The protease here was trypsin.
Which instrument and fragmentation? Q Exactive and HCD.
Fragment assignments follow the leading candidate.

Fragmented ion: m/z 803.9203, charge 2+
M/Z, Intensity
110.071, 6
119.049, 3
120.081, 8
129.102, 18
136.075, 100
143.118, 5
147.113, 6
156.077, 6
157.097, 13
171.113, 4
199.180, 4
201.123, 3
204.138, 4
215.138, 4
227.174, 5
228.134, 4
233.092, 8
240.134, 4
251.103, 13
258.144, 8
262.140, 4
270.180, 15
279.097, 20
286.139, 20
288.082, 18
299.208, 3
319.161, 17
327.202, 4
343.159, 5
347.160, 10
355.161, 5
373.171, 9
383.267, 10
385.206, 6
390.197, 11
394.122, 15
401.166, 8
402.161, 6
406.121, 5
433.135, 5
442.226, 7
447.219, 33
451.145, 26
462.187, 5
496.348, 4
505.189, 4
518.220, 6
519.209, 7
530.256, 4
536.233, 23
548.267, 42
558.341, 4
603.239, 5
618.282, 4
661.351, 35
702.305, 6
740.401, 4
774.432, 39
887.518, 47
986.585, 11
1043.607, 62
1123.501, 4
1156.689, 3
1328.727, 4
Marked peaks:
y1 +K 147.11
y2 +D 262.14
y3 +G 319.16
y4 +A 390.20
y5 +G 447.22
y6 +T 548.27
y7 +L 661.35
y8 +I 774.43
y9 +I 887.52
y10 +V 986.59
y11 +G 1043.61
y12 +I 1156.69
y14 +DG 1328.73
b2 +YD 279.10
b3 +D 394.12
b4 +G 451.15
y1-H2O 129.10
y4-NH3 373.17
y6-H2O 530.26
b4-H2O 433.14
b6-H2O 603.24
b7-H2O 702.31
a2 251.10
internal-GI-CO 143.12
internal-GV 157.10
internal-GI 171.11
internal-II-CO 199.18
internal-LT 215.14
internal-II 227.17
internal-GIG 228.13
internal-IGV 270.18
internal-DGI 286.14
internal-DDG 288.08
internal-GIGV 327.20
internal-DGIG 343.16
internal-IGVI 383.27
internal-DDGI 401.17
imm Y 136.08
Candidates: {"YDDGIGVIILTGAGDK": "near certain, 99%"}
PTMs: none
Calculated mass: 1605.8250 Da
Mass error: +0.6 ppm
Explained intensity: 81%
Observed mass: 1605.826 Da
Order not fixed by the main ion series: Y1-D2